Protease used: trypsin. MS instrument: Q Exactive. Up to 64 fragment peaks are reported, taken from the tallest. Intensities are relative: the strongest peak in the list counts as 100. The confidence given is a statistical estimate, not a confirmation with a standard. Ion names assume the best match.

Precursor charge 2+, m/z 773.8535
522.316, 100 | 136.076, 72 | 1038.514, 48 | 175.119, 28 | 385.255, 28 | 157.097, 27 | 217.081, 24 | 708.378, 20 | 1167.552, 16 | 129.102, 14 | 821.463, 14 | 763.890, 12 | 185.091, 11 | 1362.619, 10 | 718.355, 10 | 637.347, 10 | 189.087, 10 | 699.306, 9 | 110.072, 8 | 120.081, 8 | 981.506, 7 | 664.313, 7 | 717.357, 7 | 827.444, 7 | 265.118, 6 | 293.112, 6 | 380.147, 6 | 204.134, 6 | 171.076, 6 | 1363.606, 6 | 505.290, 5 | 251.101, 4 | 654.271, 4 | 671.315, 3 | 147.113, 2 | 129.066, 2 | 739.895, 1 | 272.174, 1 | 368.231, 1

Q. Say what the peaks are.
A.
175.119,y1 +R
385.255,y3 +PI
522.316,y4 +H
637.347,y5 +D
708.378,y6 +A
821.463,y7 +I
1038.514,y9 +GC[+57.0215]
1167.552,y10 +E
217.081,b2 +TD
380.147,b3 +Y
368.231,y3-NH3
505.290,y4-NH3
189.087,a2
265.118,int. YE-CO
293.112,int. YE
110.072,imm H
136.076,imm Y

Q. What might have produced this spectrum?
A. TDYEGC[+57.0215]IADHPIR
Assignment confidence: 99%

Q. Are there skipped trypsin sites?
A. It has none.